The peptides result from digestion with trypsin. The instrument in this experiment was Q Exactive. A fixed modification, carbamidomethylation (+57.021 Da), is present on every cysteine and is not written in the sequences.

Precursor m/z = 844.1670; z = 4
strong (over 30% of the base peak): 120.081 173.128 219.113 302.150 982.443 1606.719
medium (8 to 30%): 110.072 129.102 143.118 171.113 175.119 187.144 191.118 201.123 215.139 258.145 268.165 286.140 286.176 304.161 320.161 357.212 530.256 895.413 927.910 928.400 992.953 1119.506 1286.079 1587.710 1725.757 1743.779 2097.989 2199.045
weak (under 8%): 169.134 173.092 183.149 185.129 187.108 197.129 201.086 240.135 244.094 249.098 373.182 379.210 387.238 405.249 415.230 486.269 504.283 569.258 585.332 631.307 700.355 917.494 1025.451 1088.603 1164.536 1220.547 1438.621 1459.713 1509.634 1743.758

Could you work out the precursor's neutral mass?
Using (m/z − 1.00728) × 4, the mass is 3372.639 Da.

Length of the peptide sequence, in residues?
The peptide has 31 residues.

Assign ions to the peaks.
m/z 175.12: y1 +R
m/z 304.16: y2 +E
m/z 530.26: y4 +PE
m/z 631.31: y5 +T
m/z 895.41: y7 +TY
m/z 982.44: y8 +S
m/z 1119.51: y9 +H
m/z 1220.55: y10 +T
m/z 1438.62: y12 +SM
m/z 1606.72: y14 +PA
m/z 1743.78: y15 +H
m/z 992.95: y17²⁺ +IQ
m/z 2097.99: y18 +L
m/z 2199.05: y19 +T
m/z 1164.54: y20²⁺ +E
m/z 1286.08: y23²⁺ +GDA
m/z 219.11: b2 +FA
m/z 320.16: b3 +T
m/z 504.28: b5 +LA
m/z 1725.76: y15-H2O
m/z 927.91: y16-NH3²⁺
m/z 302.15: b3-H2O
m/z 415.23: b4-H2O
m/z 486.27: b5-H2O
m/z 585.33: b6-H2O
m/z 191.12: a2
m/z 143.12: int(AV-CO)
m/z 171.11: int(AV)
m/z 173.09: int(AT)
m/z 173.13: int(SL-CO)
m/z 185.13: int(LA)
m/z 187.11: int(VS)
m/z 187.14: int(TL-CO)
m/z 197.13: int(TL-H2O)
m/z 201.09: int(AE)
m/z 201.12: int(SL)
m/z 215.14: int(TL)
m/z 240.14: int(AVS-H2O)
m/z 244.09: int(GDA)
m/z 258.15: int(AVS)
m/z 268.17: int(ATL-H2O)
m/z 286.14: int(LGD)
m/z 286.18: int(ATL)
m/z 357.21: int(ATLA)
m/z 379.21: int(IQH)
m/z 110.07: imm. H
m/z 120.08: imm. F

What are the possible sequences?
#1 FATLAVSLGDAETLIQHPASMTHSTYTPEER (99%)

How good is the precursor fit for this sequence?
The m/z should be 844.1647 in theory, so the error is +2.7 ppm.

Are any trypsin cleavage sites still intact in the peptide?
Zero missed sites.

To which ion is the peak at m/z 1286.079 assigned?
Identity of m/z 1286.079: y23²⁺ - the last 23 residues (GDAETLIQHPASMTHSTYTPEER), charge 2+.